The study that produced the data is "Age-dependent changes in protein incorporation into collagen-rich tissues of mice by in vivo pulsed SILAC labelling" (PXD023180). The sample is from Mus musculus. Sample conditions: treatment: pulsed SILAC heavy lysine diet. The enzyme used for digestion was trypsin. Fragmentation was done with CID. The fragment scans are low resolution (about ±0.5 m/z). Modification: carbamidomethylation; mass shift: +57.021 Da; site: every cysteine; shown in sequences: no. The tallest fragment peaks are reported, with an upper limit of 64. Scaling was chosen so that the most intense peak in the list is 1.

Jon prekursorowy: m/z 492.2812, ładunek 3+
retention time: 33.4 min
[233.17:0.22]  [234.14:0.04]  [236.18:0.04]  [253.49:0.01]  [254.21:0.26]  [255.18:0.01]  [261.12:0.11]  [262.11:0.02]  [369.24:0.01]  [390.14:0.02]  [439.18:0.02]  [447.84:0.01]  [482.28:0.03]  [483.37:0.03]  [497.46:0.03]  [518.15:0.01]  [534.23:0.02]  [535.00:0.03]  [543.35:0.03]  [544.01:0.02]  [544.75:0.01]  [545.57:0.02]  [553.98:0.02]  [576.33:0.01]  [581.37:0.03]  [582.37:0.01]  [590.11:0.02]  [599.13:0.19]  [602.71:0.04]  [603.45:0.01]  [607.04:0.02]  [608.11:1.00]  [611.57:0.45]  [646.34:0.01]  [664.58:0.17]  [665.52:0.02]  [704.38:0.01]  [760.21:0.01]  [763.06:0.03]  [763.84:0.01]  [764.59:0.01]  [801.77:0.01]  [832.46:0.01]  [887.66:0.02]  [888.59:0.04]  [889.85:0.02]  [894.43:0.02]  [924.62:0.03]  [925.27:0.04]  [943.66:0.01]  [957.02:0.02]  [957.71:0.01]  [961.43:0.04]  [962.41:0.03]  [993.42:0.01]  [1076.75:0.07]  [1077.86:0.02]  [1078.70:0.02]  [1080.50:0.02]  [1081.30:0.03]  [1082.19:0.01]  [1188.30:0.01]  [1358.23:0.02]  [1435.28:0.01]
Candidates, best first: {"FLEQQNK[Label:13C(6)]VLDTK[Label:13C(6)]": "99%"}
Modified residues: a heavy SILAC label on K7 and a heavy SILAC label on K12; Formula: C53[13C]12H107N17O21; Theoretical neutral mass: 1473.8230 Da; Precursor error: -0.8 ppm; Explained intensity: 73%; Bond coverage: 7 of 11; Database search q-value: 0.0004; Measured neutral mass: 1473.822 Da; Residues whose order the peaks leave open: Q4-K7, T11-K12
Assigned peaks:
233.17: a2
236.18: y2-H2O
254.21: y2
261.12: b2
390.14: b3
482.28: y4
497.46: b8^2
534.23: y9-H2O^2
543.35: y9^2
553.98: b9^2
581.37: y5
582.37: y5 iso1
599.13: y10-H2O^2
608.11: y10^2
611.57: b10^2
664.58: y11^2
894.43: b7